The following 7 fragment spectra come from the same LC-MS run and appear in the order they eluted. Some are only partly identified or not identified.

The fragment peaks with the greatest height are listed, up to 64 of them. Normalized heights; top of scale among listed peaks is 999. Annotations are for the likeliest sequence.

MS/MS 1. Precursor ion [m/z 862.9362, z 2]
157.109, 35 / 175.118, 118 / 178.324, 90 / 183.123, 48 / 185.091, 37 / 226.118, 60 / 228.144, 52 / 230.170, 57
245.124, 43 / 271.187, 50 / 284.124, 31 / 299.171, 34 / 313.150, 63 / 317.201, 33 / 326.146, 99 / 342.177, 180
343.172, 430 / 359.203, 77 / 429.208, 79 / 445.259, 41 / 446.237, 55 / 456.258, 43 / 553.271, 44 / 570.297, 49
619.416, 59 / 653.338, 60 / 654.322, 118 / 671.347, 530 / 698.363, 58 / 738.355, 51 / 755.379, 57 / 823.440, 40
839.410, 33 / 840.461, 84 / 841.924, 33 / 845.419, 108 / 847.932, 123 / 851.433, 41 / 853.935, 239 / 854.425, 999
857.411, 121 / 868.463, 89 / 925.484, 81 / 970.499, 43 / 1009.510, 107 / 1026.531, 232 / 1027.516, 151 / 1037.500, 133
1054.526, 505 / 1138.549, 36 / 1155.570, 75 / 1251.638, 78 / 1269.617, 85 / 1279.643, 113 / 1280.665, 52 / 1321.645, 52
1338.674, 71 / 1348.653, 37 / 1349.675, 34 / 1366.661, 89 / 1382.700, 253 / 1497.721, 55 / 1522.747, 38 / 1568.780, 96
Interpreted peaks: {"y1 +R": 175.118, "y3 +PS": 359.203, "y4 +S": 446.237, "y6 +PQ": 671.347, "y8 +GE": 857.411, "y8++": 429.208, "y9 +I": 970.499, "y10 +G": 1027.516, "y11 +Q": 1155.570, "y12 +N": 1269.617, "y13 +L": 1382.700, "y14 +D": 1497.721, "y15 +A": 1568.780, "b2 +RA": 228.144, "b3 +D": 343.172, "b4 +L": 456.258, "b5 +N": 570.297, "b6 +Q": 698.363, "b7 +G": 755.379, "b8 +I": 868.463, "b9 +G": 925.484, "b10 +E": 1054.526, "b12 +PQ": 1279.643, "b13 +S": 1366.661, "y1-H2O": 157.109, "y2-NH3": 245.124, "y3-NH3": 342.177, "y6-H2O": 653.338, "y6-NH3": 654.322, "y8-H2O": 839.410, "y10-H2O": 1009.510, "y11-NH3": 1138.549, "b3-NH3": 326.146, "b5-NH3": 553.271, "b7-NH3": 738.355, "b8-NH3": 851.433, "b10-NH3": 1037.500, "b13-H2O": 1348.653, "a10": 1026.531, "a12": 1251.638, "a13": 1338.674, "parent-H2O++": 853.935, "parent-NH3++": 854.425, "internal SP": 185.091, "internal PQ": 226.118, "internal GEP": 284.124, "internal QGI": 299.171, "internal PQS": 313.150}
Putative peptide: RADLNQGIGEPQSPSR - 99%
Formula: C70H117N25O26; Theoretical neutral mass: 1723.8602 Da; Bonds covered: 13 of 15

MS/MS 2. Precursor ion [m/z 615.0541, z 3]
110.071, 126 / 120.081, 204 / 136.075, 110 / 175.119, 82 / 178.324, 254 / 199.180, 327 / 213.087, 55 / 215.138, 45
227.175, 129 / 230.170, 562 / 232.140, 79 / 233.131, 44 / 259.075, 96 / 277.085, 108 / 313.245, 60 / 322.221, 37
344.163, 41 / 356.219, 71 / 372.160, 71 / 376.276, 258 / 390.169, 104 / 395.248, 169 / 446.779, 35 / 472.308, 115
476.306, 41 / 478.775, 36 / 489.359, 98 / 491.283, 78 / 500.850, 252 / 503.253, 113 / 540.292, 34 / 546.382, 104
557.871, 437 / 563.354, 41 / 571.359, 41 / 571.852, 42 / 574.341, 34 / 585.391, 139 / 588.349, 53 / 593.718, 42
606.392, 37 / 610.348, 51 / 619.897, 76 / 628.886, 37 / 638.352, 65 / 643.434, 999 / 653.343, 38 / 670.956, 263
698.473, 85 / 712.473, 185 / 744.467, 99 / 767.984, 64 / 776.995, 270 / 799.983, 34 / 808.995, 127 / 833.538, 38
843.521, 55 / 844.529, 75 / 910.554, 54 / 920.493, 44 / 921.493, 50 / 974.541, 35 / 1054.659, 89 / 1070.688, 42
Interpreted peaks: {"y1 +K(+229.16)": 376.276, "y2 +L": 489.359, "y3 +G": 546.382, "y4 +P": 643.434, "y4++": 322.221, "y5++ +K(+229.16)": 500.850, "y6++ +N": 557.871, "y8++ +IL": 670.956, "y9++ +M(+15.99)": 744.467, "y10++ +E": 808.995, "b2 +LL": 227.175, "b3 +E": 356.219, "b4 +M(+15.99)": 503.253, "y9-CH4SO++": 712.473, "y10-CH4SO++": 776.995, "y10-H2O++": 799.983, "a2": 199.180, "parent-CH4SO+++": 593.718, "internal EM(+15.99)-H2O": 259.075, "internal EM(+15.99)": 277.085, "internal LEM(+15.99)-H2O": 372.160, "internal LEM(+15.99)": 390.169, "internal NK(+229.16)": 472.308, "internal LNK(+229.16)": 585.391, "internal ILNK(+229.16)": 698.473, "cleaved tag": 230.170}
Putative peptide: LLEM(+15.99)ILNK(+229.16)PGLK(+229.16) - 99%
Formula: C79[13C]8H153N17[15N]2O21S; Theoretical neutral mass: 1842.1418 Da; Bonds covered: 9 of 11

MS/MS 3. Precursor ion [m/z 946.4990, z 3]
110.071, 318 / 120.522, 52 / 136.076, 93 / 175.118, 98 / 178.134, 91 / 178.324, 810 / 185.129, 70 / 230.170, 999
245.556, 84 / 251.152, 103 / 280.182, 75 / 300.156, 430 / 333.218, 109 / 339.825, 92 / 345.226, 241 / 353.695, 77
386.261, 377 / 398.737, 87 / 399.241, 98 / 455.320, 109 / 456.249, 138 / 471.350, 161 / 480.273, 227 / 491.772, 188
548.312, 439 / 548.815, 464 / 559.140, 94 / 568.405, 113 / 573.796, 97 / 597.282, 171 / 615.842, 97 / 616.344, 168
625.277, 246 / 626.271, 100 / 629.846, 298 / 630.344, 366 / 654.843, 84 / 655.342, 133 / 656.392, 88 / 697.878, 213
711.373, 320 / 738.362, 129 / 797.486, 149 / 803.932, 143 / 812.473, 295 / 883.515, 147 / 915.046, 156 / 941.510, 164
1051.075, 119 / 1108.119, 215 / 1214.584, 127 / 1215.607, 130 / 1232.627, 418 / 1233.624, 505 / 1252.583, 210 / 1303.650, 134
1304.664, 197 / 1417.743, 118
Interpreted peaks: {"y9": 1232.627, "y10 +A": 1303.650, "b2 +IA": 185.129, "b3 +D": 300.156, "b6 +MGH": 625.277, "b7 +L": 738.362, "b8++ +K(+229.16)": 548.312, "b9++ +Y": 629.846, "b10++ +Y": 711.373, "y9-NH3": 1215.607, "a6": 597.282, "internal PK(+229.16)I": 568.405, "internal PK(+229.16)IED": 812.473, "internal PK(+229.16)IEDE": 941.510, "imm H": 110.071, "imm Y": 136.076, "cleaved tag": 230.170, "b8++ M+1": 548.815, "b9++ M+1": 630.344, "y9 M+1": 1233.624, "y10 M+1": 1304.664}
Putative peptide: IADMGHLK(+229.16)YYLAPK(+229.16)IEDEEGS - 90%
Formula: C122[13C]8H203N27[15N]2O39S; Theoretical neutral mass: 2836.4723 Da; Bonds covered: 9 of 20

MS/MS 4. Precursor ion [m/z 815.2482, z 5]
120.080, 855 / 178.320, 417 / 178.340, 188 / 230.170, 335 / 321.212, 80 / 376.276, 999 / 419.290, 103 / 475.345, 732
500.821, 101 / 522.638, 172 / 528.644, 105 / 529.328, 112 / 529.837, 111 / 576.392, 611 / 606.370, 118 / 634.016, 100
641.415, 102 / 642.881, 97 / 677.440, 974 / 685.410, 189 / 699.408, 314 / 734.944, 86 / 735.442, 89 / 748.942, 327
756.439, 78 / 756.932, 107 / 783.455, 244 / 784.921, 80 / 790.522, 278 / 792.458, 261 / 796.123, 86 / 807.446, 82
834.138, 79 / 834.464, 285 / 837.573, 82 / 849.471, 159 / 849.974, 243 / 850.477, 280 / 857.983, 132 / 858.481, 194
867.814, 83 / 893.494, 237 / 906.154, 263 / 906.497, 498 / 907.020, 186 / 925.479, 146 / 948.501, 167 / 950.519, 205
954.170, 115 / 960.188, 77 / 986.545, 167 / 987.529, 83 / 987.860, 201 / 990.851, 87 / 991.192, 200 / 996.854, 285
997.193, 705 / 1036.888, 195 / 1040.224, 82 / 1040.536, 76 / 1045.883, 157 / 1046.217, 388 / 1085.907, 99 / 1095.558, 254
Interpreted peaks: {"y1 +K(+229.16)": 376.276, "y2 +V": 475.345, "y3 +T": 576.392, "y4 +T": 677.440, "y5 +I": 790.522, "b3 +(+229.16)-LK(+229.16)H": 837.573, "b3++": 419.290, "b4++ +Y": 500.821, "b5++ +G": 529.328, "b7++ +PG": 606.370, "b8++ +W": 699.408, "b9++ +V": 748.942, "b10++ +S": 792.458, "b10+++": 528.644, "b11++ +M": 857.983, "b12++ +A": 893.494, "b13++ +N": 950.519, "b13+++": 634.016, "b18+++": 867.814, "b19+++ +N(+0.98)": 906.154, "b21+++ +GS": 954.170, "b22+++ +Q": 996.854, "b23+++ +F": 1045.883, "b10-H2O++": 783.455, "b11-NH3++": 849.471, "imm F": 120.080, "cleaved tag": 230.170, "b11-NH3++ M+1": 849.974, "b11-NH3++ M+2": 850.477, "b11++ M+1": 858.481, "b22+++ M+1": 997.193, "b23+++ M+1": 1046.217}
Putative peptide: (+229.16)-LK(+229.16)HYGPGWVSMANAGK(+229.16)DTN(+0.98)GSQFFITTVK(+229.16) - 80%

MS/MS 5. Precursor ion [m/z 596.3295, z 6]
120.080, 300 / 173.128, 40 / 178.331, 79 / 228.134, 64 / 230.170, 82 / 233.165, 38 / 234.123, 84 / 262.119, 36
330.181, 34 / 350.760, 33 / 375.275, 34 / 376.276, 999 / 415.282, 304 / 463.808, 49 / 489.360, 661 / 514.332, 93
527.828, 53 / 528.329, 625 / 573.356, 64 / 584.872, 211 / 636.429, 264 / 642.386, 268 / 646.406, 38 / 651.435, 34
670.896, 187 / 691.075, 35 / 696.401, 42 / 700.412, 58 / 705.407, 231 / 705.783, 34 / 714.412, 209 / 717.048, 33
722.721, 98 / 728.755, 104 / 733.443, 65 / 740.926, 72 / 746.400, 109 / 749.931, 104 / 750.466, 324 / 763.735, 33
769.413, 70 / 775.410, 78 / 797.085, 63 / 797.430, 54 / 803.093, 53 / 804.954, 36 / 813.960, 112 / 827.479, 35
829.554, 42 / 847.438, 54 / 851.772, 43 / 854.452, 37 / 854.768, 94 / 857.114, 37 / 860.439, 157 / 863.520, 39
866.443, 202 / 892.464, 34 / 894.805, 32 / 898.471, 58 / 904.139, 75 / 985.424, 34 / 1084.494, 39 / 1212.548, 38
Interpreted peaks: {"y1 +K(+229.16)": 376.276, "y2 +I": 489.360, "y3 +F": 636.429, "y4 +N": 750.466, "b2++ +(+229.16)-K(+229.16)I": 350.760, "b3 +E": 829.554, "b3++": 415.282, "b4++ +P": 463.808, "b5++ +E": 528.329, "b6++ +L": 584.872, "b7++ +D": 642.386, "b8++ +G": 670.896, "b9++ +S": 714.412, "b10++ +A": 749.931, "b11++ +Q": 813.960, "b16+++": 722.721, "b17+++ +A": 746.400, "b18+++ +S": 775.410, "b20+++ +TN(+0.98)": 847.438, "b21+++ +G": 866.443, "b22+++ +L": 904.139, "y4-NH3": 733.443, "b9-H2O++": 705.407, "b10-H2O++": 740.926, "b11-H2O++": 804.954, "internal QV": 228.134, "internal NF-CO": 234.123, "internal NF": 262.119, "imm F": 120.080, "cleaved tag": 230.170}
Putative peptide: (+229.16)-K(+229.16)IEPELDGSAQVTSHDASTN(+0.98)GLINFIK(+229.16) - 95%
Formula: C149[13C]12H261N36[15N]3O51; Theoretical neutral mass: 3571.9342 Da; Bonds covered: 20 of 26

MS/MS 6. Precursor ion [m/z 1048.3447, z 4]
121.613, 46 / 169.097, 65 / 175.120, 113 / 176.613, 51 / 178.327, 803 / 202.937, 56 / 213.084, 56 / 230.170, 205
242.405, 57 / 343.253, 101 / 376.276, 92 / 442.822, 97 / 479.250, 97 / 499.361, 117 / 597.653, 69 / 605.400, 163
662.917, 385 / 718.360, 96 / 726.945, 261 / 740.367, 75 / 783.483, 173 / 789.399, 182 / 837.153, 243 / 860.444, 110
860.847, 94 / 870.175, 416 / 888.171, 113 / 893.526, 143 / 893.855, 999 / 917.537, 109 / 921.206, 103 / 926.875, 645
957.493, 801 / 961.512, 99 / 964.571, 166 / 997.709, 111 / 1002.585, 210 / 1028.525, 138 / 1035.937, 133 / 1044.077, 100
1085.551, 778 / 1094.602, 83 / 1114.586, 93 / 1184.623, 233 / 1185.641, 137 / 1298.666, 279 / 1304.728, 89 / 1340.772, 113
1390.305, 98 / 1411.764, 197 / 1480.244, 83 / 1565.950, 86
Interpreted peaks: {"y1 +R": 175.120, "y7": 718.360, "y8 +A": 789.399, "y9 +A": 860.444, "y10 +P": 957.493, "y10++": 479.250, "y11 +A": 1028.525, "y12 +G": 1085.551, "y13 +V": 1184.623, "y14 +N": 1298.666, "y15 +I": 1411.764, "b1 +(+229.16)-L": 343.253, "b4++ +AIK(+229.16)": 442.822, "b5 +L": 997.709, "b5++": 499.361, "b7++ +PD": 605.400, "b8++ +D": 662.917, "b9++ +Q": 726.945, "b10 +I": 1565.950, "b10++": 783.483, "b16+++": 837.153, "b17+++ +V": 870.175, "b18+++ +A": 893.855, "b19+++ +V": 926.875, "b20+++ +I": 964.571, "b21+++ +N": 1002.585, "internal AP": 169.097, "cleaved tag": 230.170}
Putative peptide: (+229.16)-LAIK(+229.16)LPDDQIPK(+229.16)TNC(+57.02)NVAVINVGAPAAGMNAAVR as its M+1 isotope - 85%; alternatively (+229.16)-LAIK(+229.16)LPDDQIPK(+229.16)TNC(+57.02)N(+0.98)VAVINVGAPAAGMNAAVR - 5%; alternatively (+229.16)-LAIK(+229.16)LPDDQIPK(+229.16)TN(+0.98)C(+57.02)NVAVINVGAPAAGMNAAVR - 5%
Formula: C175[13C]12H317N48[15N]3O52S2; Theoretical neutral mass: 4188.3484 Da; Bonds covered: 20 of 33

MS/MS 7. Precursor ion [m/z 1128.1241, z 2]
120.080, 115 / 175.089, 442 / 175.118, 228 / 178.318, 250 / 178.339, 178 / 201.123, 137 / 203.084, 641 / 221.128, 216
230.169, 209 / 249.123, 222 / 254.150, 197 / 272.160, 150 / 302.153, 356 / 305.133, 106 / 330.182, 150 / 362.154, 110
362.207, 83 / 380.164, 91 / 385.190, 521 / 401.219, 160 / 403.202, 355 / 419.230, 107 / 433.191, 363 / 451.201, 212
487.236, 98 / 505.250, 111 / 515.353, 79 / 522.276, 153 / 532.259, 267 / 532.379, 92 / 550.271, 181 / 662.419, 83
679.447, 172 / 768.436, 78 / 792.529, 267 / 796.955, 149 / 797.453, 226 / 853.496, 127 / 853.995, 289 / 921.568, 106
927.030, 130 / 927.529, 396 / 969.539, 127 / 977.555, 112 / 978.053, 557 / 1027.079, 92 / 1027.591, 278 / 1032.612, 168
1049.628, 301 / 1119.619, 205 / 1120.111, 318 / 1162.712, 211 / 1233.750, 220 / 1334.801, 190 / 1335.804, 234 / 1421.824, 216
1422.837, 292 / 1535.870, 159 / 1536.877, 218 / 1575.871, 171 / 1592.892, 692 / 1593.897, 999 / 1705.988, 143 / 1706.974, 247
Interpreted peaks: {"y1 +R": 175.118, "y2 +K(+229.16)": 532.379, "y3 +F": 679.447, "y4 +L": 792.529, "y5 +E": 921.568, "y6 +Q": 1049.628, "y7 +I": 1162.712, "y8 +A": 1233.750, "y9 +T": 1334.801, "y10 +S": 1421.824, "y11 +N": 1535.870, "y11++": 768.436, "y12 +G": 1592.892, "y12++": 796.955, "y13 +I": 1705.988, "y13++": 853.496, "y14++ +F": 927.030, "y15++ +T": 977.555, "y16++ +V": 1027.079, "b2 +MA": 203.084, "b3 +V": 302.153, "b4 +T": 403.202, "b5 +F": 550.271, "y2-NH3": 515.353, "y3-NH3": 662.419, "y6-NH3": 1032.612, "y12-NH3": 1575.871, "b4-H2O": 385.190, "b5-H2O": 532.259, "a2": 175.089, "a5": 522.276, "parent-NH3++": 1119.619, "internal VT": 201.123, "internal TF-CO": 221.128, "internal TF": 249.123, "internal AVT-H2O": 254.150, "internal AVT": 272.160, "internal TFI": 362.207, "internal AVTF": 419.230, "imm F": 120.080, "cleaved tag": 230.169, "y12++ M+1": 797.453, "parent-NH3++ M+1": 1120.111, "y9 M+1": 1335.804, "y10 M+1": 1422.837, "y11 M+1": 1536.877, "y12 M+1": 1593.897}
Putative peptide: MAVTFIGNSTAIQELFK(+229.16)R - 99%
Formula: C99[13C]4H168N25[15N]O28S; Theoretical neutral mass: 2254.2347 Da; Bonds covered: 16 of 17

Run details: The specimen is from Homo sapiens. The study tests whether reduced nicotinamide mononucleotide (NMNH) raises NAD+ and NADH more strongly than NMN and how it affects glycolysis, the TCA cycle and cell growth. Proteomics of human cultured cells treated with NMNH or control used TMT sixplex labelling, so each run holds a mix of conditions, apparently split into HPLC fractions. Sample details: material: cultured cells. enzyme=trypsin. Spectra from Orbitrap Fusion Lumos, fragmentation method HCD.